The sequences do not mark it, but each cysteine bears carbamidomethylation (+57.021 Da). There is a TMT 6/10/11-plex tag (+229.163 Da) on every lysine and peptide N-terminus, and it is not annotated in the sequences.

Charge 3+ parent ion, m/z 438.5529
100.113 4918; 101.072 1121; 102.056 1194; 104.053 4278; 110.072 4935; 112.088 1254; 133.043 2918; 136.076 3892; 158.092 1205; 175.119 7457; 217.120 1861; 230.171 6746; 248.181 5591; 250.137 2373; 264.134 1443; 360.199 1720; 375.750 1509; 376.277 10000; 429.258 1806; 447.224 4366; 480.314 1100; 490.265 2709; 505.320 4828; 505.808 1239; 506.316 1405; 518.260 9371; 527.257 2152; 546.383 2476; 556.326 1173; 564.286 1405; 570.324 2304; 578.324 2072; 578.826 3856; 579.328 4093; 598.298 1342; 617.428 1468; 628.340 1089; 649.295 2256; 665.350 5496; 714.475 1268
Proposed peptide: GCAMCEK
Match confidence: near certain
Cleavages seen: 5 of 6 | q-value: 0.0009 | Taxon: Rattus norvegicus | Precursor neutral mass: 1312.637 Da
Peaks accounted for:
100.113 4918 n/a; 101.072 1121 n/a; 102.056 1194 Imm-E; 104.053 4278 Imm-M; 110.072 4935 n/a; 112.088 1254 n/a; 133.043 2918 Imm-C(cam); 136.076 3892 n/a; 158.092 1205 n/a; 175.119 7457 n/a; 217.120 1861 n/a; 230.171 6746 cleaved tag; 248.181 5591 n/a; 250.137 2373 n/a; 264.134 1443 n/a; 360.199 1720 n/a; 375.750 1509 n/a; 376.277 10000 y1; 429.258 1806 n/a; 447.224 4366 b2; 480.314 1100 n/a; 490.265 2709 a3; 505.320 4828 y2; 505.808 1239 n/a; 506.316 1405 n/a; 518.260 9371 b3; 527.257 2152 n/a; 546.383 2476 n/a; 556.326 1173 n/a; 564.286 1405 n/a; 570.324 2304 n/a; 578.324 2072 n/a; 578.826 3856 n/a; 579.328 4093 n/a; 598.298 1342 n/a; 617.428 1468 n/a; 628.340 1089 n/a; 649.295 2256 b4; 665.350 5496 y3; 714.475 1268 n/a

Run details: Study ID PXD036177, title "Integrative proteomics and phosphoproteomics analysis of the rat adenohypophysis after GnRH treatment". The sample comes from Rattus norvegicus. Experimental condition: material: adenohypophysis; multiplexed conditions: negative control and GnRH (gonadorelin) treated. The peptides come from proteins digested with trypsin. Tandem mass spectra were obtained on Q Exactive HF by means of HCD fragmentation.